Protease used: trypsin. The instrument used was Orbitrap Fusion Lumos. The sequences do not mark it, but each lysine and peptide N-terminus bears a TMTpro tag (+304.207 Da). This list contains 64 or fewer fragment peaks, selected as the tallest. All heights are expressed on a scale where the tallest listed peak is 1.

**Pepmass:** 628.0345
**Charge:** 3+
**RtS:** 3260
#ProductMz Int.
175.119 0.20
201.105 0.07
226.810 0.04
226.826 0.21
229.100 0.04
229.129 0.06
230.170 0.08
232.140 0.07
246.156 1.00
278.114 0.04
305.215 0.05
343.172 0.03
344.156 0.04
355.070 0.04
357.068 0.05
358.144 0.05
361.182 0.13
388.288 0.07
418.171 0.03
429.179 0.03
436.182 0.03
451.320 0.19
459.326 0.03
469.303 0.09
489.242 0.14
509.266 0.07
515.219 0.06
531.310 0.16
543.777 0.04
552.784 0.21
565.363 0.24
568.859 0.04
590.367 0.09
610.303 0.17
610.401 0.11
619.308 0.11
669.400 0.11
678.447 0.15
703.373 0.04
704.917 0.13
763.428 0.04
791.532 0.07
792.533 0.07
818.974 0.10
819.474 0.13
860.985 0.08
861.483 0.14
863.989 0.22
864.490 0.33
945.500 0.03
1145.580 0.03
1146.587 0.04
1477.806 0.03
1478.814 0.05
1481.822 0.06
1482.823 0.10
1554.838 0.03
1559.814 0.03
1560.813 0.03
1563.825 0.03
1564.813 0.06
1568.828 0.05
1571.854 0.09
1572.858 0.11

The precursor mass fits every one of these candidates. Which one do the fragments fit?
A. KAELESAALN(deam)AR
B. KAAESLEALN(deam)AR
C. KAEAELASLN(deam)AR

Choice A (KAELESAALN(deam)AR).

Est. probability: 99%
Peak identities:
y2: 246.156
y1: 175.119
b8 2+: 704.917
y3: 361.182
b10 2+ M+1: 819.474
b7 2+: 669.400
b10 2+: 818.974
b5 2+: 590.367
b3 2+: 469.303
b2-NH3: 791.532
y2-NH3: 229.129
intact tag: 305.215
y11 M+1: 1146.587
y7: 703.373
y3-NH3: 344.156
y11: 1145.580
y9: 945.500
y3-H2O: 343.172